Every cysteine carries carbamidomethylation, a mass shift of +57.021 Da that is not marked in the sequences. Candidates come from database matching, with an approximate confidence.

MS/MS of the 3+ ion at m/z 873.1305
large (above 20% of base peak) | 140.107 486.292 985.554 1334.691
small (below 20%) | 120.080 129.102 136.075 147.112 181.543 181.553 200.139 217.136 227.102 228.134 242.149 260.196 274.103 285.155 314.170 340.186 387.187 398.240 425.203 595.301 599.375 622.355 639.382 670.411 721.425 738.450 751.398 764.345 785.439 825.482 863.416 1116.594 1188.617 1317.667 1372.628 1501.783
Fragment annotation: 486.29: y4, 985.55: y9, 260.20: y2, 1116.59: y10, 340.19: internal-IPE, 227.10: internal-PE, 785.44: y7, 738.45: b7, 285.16: b3, 228.13: b2, 751.40: b13 2+, 639.38: b6, 1501.78: b13, 670.41: y6, 1317.67: b12, 120.08: imm(F), 274.10: internal-SDA, 599.38: y5, 721.43: b7-NH3, 200.14: a2, 242.15: internal-GK[Propionyl], 129.10: y1-H2O, 387.19: internal-ISDA, 622.36: b6-NH3, 147.11: y1, 398.24: b4, 314.17: internal-EK[Propionyl], 1188.62: b11, 825.48: b8
Best match: NLGIGK[Propionyl]VSSFEEK[Propionyl]MISDAIPELK
Confidence: 0.85
Also possible: something unlisted - 0.15
Modifications: propionylation on K6 and propionylation on K13 | Elemental formula: C117H193N27O38S | Calculated mass: 2616.3721 Da | Mass error: -0.9 ppm | Backbone bonds with an ion: 16 of 22

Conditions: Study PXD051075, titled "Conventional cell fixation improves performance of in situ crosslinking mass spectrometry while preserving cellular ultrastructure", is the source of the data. Organisms in this study: Escherichia coli and Homo sapiens. Proteins were digested with trypsin. MS2 spectra: HCD, acquired on Orbitrap Eclipse.